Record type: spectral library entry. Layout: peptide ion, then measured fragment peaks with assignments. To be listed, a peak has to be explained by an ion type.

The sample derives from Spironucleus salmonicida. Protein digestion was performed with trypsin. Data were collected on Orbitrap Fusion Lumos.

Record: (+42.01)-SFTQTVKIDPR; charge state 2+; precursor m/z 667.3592
[
m/z 120.081 (I=45) = imm. F
m/z 175.119 (I=101) = y1
m/z 230.113 (I=12) = TQ internal
m/z 254.161 (I=23) = y2-H2O
m/z 255.145 (I=39) = y2-NH3
m/z 259.107 (I=51) = b2-H2O
m/z 272.171 (I=1000) = y2
m/z 277.118 (I=12) = b2
m/z 357.212 (I=24) = KID internal
m/z 360.154 (I=43) = b3-H2O
m/z 378.164 (I=32) = b3
m/z 456.283 (I=11) = VKID internal
m/z 506.224 (I=13) = b4
m/z 589.259 (I=121) = b5-H2O
m/z 607.272 (I=64) = b5
m/z 628.374 (I=22) = y5
m/z 688.328 (I=101) = b6-H2O
m/z 727.442 (I=23) = y6
m/z 828.491 (I=59) = y7
m/z 947.518 (I=66) = b8
m/z 956.546 (I=23) = y8
m/z 1044.537 (I=27) = b9-H2O
m/z 1045.531 (I=35) = b9-H2O isotope
m/z 1057.590 (I=12) = y9
m/z 1062.544 (I=371) = b9
]
Certainty: 0.99

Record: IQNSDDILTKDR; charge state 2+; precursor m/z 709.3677
[
m/z 175.119 (I=86) = y1
m/z 225.123 (I=100) = b2-NH3
m/z 242.150 (I=297) = b2
m/z 418.240 (I=79) = y3
m/z 519.289 (I=221) = y4
m/z 632.372 (I=254) = y5
m/z 644.316 (I=314) = y11-NH3(2+)
m/z 745.456 (I=78) = y6
m/z 860.488 (I=126) = y7
m/z 975.512 (I=108) = y8
m/z 976.516 (I=116) = y8 isotope
m/z 1062.544 (I=263) = y9
m/z 1159.558 (I=106) = y10-NH3
m/z 1176.583 (I=1000) = y10
]
Certainty: 0.99